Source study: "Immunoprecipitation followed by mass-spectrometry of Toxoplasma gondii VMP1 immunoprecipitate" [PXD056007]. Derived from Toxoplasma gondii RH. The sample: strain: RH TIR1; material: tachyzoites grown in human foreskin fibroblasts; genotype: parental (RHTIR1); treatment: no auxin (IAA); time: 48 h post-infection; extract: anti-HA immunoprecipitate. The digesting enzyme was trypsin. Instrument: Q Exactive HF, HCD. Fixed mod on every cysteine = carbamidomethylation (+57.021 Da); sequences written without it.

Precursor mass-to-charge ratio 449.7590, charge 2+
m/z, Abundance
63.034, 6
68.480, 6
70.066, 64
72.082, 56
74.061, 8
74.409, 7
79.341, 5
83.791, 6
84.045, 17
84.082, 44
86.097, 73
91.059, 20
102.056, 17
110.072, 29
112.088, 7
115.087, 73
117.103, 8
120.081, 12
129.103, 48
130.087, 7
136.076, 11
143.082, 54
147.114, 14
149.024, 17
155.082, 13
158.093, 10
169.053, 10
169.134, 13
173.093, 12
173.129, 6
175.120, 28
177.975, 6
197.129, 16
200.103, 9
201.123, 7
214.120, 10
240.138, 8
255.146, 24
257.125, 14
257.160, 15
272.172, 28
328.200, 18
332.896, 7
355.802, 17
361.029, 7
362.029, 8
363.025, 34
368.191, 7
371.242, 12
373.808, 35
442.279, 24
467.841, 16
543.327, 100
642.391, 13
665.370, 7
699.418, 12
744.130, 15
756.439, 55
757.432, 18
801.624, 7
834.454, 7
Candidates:
1) AAGGVTAVPR (confident)
Modifications: none | Elemental formula: C38H67N13O12 | Calculated monoisotopic mass: 897.5032 Da | Intensity explained: 53% | Cleavages seen: 8 of 9 | Protein match: Mucin, putative (BN1205_024730, B6KJG3) | Species: Toxoplasma gondii | Precursor neutral mass: 897.503 Da | Residues the ladder does not order: none
Assigned peaks: 175.12 = y1, 272.17 = y2, 371.24 = y3, 442.28 = y4, 543.33 = y5, 642.39 = y6, 699.42 = y7, 756.44 = y8, 143.08 = b2, 200.10 = b3, 257.13 = b4, 158.09 = y1-NH3, 255.15 = y2-NH3, 115.09 = a2, 155.08 = internal TA-H2O, 169.13 = internal VP-CO, 173.09 = internal TA, 173.13 = internal VT-CO, 197.13 = internal VP, 201.12 = internal VT, 214.12 = internal GGV, 70.07 = immonium P, 72.08 = immonium V, 74.06 = immonium T, 112.09 = immonium R-NH3